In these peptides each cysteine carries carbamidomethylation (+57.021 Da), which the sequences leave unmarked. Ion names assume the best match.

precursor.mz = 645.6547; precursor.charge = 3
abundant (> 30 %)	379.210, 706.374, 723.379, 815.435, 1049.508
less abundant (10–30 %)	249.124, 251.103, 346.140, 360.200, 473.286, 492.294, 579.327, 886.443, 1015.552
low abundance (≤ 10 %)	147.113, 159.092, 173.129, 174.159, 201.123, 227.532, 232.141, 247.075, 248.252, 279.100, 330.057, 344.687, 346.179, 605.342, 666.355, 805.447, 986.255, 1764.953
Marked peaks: 173.129 -> VT-CO internal; 201.123 -> VT internal; 232.141 -> y2; 251.103 -> DY-CO internal; 279.100 -> DY internal; 344.687 -> b6-H2O++; 379.210 -> y3; 492.294 -> y4; 579.327 -> y5; 666.355 -> y6; 706.374 -> b6; 723.379 -> y7; 805.447 -> b7; 886.443 -> y8; 1049.508 -> b9
Candidate: KVDYVTVEDYGSSIFGR
Confidence in the match: 99%
Modified residues: none
Chemical formula: C87H131N21O29
Monoisotopic mass: 1933.9422 Da
Precursor error: +0.1 ppm
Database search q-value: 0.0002
Species: Caenorhabditis elegans
Precursor neutral mass: 1933.942 Da

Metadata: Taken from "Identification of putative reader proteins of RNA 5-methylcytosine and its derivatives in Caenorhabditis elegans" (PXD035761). In terms of species, the sample is from Caenorhabditis elegans. Experimental condition: material: whole worm lysate, RNA bait pulldown; time: gravid adult; medium: NGM plates with E. coli HB101. The digestion used trypsin. Instrument = Q Exactive. Note that fragments of known charge are reported as if singly charged.